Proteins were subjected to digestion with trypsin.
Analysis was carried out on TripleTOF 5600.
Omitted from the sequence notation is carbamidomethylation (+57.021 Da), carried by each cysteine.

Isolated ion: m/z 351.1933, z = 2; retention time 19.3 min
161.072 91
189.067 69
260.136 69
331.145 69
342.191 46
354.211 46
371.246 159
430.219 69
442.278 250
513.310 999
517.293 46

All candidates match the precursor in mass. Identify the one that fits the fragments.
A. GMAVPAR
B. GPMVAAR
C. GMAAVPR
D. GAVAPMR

Candidate C.

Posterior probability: 99%
Marked peaks: 161.072 (a2), 189.067 (b2), 331.145 (b4), 342.191 (precursor-H2O²⁺), 354.211 (y3-NH3), 371.246 (y3), 430.219 (b5), 442.278 (y4), 513.310 (y5)